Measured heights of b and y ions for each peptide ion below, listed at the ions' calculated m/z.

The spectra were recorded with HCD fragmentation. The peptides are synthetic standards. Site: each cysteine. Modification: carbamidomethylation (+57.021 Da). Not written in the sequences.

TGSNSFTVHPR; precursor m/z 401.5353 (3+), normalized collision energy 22
159.076; 45 b2 | 175.119; 6 y1 | 205.119; 7 y3++ | 246.108; 7 b3 | 254.653; 3 y4++ |
272.172; 38 y2 | 305.177; 11 y5++ | 360.151; 1 b4 | 378.711; 15 y6++ | 409.231; 36 y3 |
422.227; 32 y7++ | 447.183; 5 b5 | 479.249; 32 y8++ | 508.299; 17 y4 | 514.743; 5 b10++ |
522.765; 100 y9++ | 551.275; 91 y10++ | 594.252; 2 b6 | 609.347; 34 y5 | 756.415; 14 y6 |
843.447; 10 y7

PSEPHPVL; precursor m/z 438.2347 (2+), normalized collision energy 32
132.102; 9 y1 | 185.092; 22 b2 | 231.170; 14 y2 | 274.627; 33 b5++ | 314.135; 24 b3 |
323.153; 18 b6++ | 328.223; 73 y3 | 372.687; 14 b7++ | 411.187; 13 b4 | 465.282; 13 y4 |
548.246; 100 b5 | 562.335; 39 y5 | 645.299; 3 b6 | 691.377; 4 y6 | 744.367; 2 b7 |
778.409; 45 y7

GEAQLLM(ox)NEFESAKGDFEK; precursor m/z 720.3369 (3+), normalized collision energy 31
147.113; 21 y1 | 187.071; 100 b2 | 258.108; 41 b3 | 276.155; 8 y2 | 386.167; 21 b4 |
423.224; 29 y3 | 441.222; 9 y8++ | 499.251; 12 b5 | 538.251; 9 y4 | 579.277; 8 y10++ |
595.272; 36 y5 | 700.820; 29 y12++ | 723.367; 19 y6 | 774.338; 56 y13++ | 794.404; 12 y7 |
830.880; 76 y14++ | 881.436; 39 y8 | 887.422; 44 y15++ | 942.428; 4 b17++ | 1010.479; 25 y9 |
1157.547; 33 y10 | 1286.590; 5 y11 | 1400.633; 14 y12

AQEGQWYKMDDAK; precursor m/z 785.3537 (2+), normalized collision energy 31
147.113; 44 y1 | 200.103; 100 b2 | 218.150; 97 y2 | 329.146; 28 b3 | 333.177; 33 y3 |
386.167; 12 b4 | 448.204; 24 y4 | 514.226; 14 b5 | 579.244; 42 y5 | 621.285; 25 y10++ |
676.782; 12 b11++ | 685.806; 30 y11++ | 700.305; 16 b6 | 707.339; 42 y6 | 749.835; 11 y12++ |
863.368; 7 b7 | 870.403; 53 y7 | 1056.482; 54 y8 | 1122.504; 7 b9 | 1184.541; 9 y9 |
1237.531; 13 b10 | 1241.562; 38 y10 | 1352.558; 38 b11 | 1370.604; 47 y11 | 1423.595; 7 b12

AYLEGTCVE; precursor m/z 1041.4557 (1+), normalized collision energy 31
235.108; 100 b2 | 348.192; 70 b3 | 407.159; 57 y3 | 477.234; 30 b4 | 508.207; 16 y4 |
635.304; 16 b6 | 694.271; 15 y6 | 795.334; 9 b7 | 807.355; 17 y7

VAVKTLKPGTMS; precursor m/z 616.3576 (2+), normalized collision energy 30
106.050; 4 y1 | 171.113; 66 b2 | 237.090; 7 y2 | 270.181; 18 b3 | 398.276; 8 b4 |
481.771; 58 y9++ | 492.212; 90 y5 | 499.324; 16 b5 | 531.305; 37 y10++ | 563.836; 5 b11++ |
566.823; 41 y11++ | 612.408; 18 b6 | 733.391; 27 y7 | 740.503; 9 b7 | 834.439; 100 y8 |
962.534; 48 y9 | 1061.602; 11 y10

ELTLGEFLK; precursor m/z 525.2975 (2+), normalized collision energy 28
147.113; 12 y1 | 243.134; 16 b2 | 260.197; 7 y2 | 344.182; 6 b3 | 353.710; 5 y6++ |
404.234; 9 y7++ | 407.265; 11 y3 | 536.308; 6 y4 | 593.329; 100 y5 | 706.413; 30 y6 |
807.461; 46 y7 | 920.545; 1 y8

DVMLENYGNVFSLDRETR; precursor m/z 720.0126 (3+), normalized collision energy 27
175.119; 3 y1 | 215.103; 30 b2 | 346.143; 27 b3 | 459.227; 8 b4 | 512.265; 1 y8++ |
561.310; 3 y4 | 561.799; 1 y9++ | 588.270; 1 b5 | 618.820; 1 y10++ | 647.331; 27 y11++ |
728.863; 20 y12++ | 785.884; 53 y13++ | 850.405; 100 y14++ | 865.376; 2 b7 | 906.947; 74 y15++ |
972.468; 54 y16++ | 1023.522; 8 y8

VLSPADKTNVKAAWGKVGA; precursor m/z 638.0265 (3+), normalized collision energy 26
147.076; 5 y2 | 213.160; 77 b2 | 246.145; 7 y3 | 300.192; 36 b3 | 374.240; 4 y4 |
431.261; 12 y5 | 444.259; 9 y9++ | 577.332; 4 b11++ | 601.338; 4 y12++ | 612.851; 11 b12++ |
617.341; 18 y6 | 648.370; 5 b13++ | 665.385; 11 y13++ | 688.378; 14 y7 | 722.899; 5 y14++ |
758.418; 9 y15++ | 759.415; 21 y8 | 769.920; 2 b15++ | 806.944; 70 y16++ | 833.967; 12 b16++ |
850.460; 100 y17++ | 887.510; 4 y9 | 907.002; 11 y18++ | 926.494; 2 b9 | 1025.563; 4 b10

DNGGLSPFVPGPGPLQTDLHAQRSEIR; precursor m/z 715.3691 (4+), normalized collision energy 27
230.077; 3 b2 | 287.099; 2 b3 | 288.203; 4 y2 | 344.120; 4 b4 | 457.204; 3 b5 |
544.236; 4 b6 | 555.312; 8 y9++ | 606.659; 27 y16+++ | 625.666; 7 y17+++ | 641.289; 2 b7 |
658.017; 100 y18+++ | 663.350; 3 y11++ | 691.040; 6 y19+++ | 727.379; 4 y12++ | 772.413; 4 y21+++ |
788.357; 8 b8 | 801.424; 2 y22+++ | 832.447; 9 y14++ | 860.958; 5 y15++ | 887.426; 5 b9 |
909.484; 12 y16++ | 937.995; 11 y17++ | 986.522; 91 y18++ | 1036.056; 2 y19++ | 1109.617; 2 y9